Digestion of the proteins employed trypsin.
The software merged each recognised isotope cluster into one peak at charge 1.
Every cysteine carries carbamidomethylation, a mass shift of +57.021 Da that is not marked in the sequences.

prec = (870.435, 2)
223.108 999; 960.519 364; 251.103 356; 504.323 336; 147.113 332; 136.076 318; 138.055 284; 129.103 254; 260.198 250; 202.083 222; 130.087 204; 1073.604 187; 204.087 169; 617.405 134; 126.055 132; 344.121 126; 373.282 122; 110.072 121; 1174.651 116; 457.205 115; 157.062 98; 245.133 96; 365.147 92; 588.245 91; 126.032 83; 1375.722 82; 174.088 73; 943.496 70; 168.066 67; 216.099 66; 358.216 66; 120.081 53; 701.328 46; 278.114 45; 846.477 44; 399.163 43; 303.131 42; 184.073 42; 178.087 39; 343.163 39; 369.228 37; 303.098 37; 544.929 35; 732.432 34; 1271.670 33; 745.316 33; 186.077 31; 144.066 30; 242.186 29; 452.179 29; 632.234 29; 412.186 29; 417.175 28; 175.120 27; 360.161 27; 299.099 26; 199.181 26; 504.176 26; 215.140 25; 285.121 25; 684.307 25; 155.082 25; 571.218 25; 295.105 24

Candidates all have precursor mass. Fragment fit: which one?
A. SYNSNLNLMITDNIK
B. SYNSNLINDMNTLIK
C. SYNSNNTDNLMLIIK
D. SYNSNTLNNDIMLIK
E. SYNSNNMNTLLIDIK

The peptide is SYNSNTLNNDIMLIK (D).

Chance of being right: 0.99
Peak identities:
223.108  a_2
960.519  y_8
251.103  b_2
504.323  y_4
147.113  y_1
136.076  Imm-Y
129.103  y_1-H2O
260.198  y_2
202.083  internal-NS
130.087  y_1-NH3
1073.604  y_9
617.405  y_5
344.121  internal-NND
373.282  y_3
1174.651  y_10
457.205  internal-LNND
245.133  internal-IM
365.147  b_3
1375.722  y_12
174.088  internal-NS-CO
943.496  y_8-NH3
216.099  internal-NT
358.216  internal-IML
278.114  internal-YN
846.477  y_7
303.131  internal-SNT
184.073  internal-NS-H2O
343.163  internal-NDI
732.432  y_6
1271.670  y_11-NH3
242.186  y_2-H2O
452.179  b_4
417.175  internal-NSNT
360.161  internal-DIM
215.140  internal-TL
285.121  internal-SNT-H2O